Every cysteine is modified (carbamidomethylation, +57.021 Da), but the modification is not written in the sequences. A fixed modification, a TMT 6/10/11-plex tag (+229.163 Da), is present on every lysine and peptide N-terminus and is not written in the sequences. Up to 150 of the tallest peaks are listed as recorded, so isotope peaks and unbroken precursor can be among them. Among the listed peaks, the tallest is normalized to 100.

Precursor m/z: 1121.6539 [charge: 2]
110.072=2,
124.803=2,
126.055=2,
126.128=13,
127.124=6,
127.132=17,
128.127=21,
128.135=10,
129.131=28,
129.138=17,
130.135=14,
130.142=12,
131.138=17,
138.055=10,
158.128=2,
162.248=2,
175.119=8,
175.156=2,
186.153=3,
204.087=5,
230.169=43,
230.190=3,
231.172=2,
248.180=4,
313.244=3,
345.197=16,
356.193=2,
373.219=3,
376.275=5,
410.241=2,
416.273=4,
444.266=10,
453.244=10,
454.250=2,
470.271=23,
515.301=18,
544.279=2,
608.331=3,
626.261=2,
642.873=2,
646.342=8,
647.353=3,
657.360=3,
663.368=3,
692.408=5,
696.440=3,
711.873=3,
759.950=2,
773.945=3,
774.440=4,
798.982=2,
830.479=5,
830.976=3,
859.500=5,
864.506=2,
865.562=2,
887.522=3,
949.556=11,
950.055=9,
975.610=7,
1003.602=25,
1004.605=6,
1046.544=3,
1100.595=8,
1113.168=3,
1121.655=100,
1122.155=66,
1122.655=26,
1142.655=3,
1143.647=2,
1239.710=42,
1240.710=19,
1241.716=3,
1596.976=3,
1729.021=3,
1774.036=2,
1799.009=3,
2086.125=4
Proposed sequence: DVAMKPPSVYLLPPTR (confidence 0.99)
Mods: only the fixed ones | Theoretical neutral mass: 2241.2961 Da | Precursor error: -1.3 ppm | Cleavages seen: 13 of 15 | Measured neutral mass: 2241.293 Da
Peak annotations:
126.13 → reporter ion
127.12 → reporter ion
127.13 → reporter ion
128.13 → reporter ion
128.14 → reporter ion
129.13 → reporter ion
129.14 → reporter ion
130.14 → reporter ion
130.14 → reporter ion
131.14 → reporter ion
175.12 → y1+
230.17 → whole tag
231.17 → whole tag isotope
345.20 → b1+
356.19 → y3-NH3+
373.22 → y3+
416.27 → a2+
444.27 → b2+
453.24 → y4-NH3+
454.25 → y4-NH3+ isotope
470.27 → y4+
515.30 → b3+
544.28 → internal PPSVY
642.87 → b8++
646.34 → b4+
657.36 → internal PPSVYL
692.41 → b9++
696.44 → y6+
773.95 → b10++
774.44 → b10++ isotope
798.98 → y12++
830.48 → b11++
830.98 → b11++ isotope
859.50 → y7+
864.51 → y13++
949.56 → y15++
950.06 → y15++ isotope
975.61 → a5+
1003.60 → b5+
1004.61 → b5+ isotope
1121.66 → p++
1122.16 → p++ isotope
1122.66 → p++ 2nd isotope
1142.66 → y10+
1239.71 → y11+
1240.71 → y11+ isotope
1241.72 → y11+ 2nd isotope
1596.98 → y12+

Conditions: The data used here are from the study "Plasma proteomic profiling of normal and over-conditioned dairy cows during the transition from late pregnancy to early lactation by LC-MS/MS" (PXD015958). Sample: Bos taurus. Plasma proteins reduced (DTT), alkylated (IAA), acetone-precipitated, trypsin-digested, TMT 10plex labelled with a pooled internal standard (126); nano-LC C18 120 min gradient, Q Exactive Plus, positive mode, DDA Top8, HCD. Experimental condition: strain: Holstein; material: blood plasma. Cleavage enzyme: trypsin. Which instrument? Q Exactive Plus.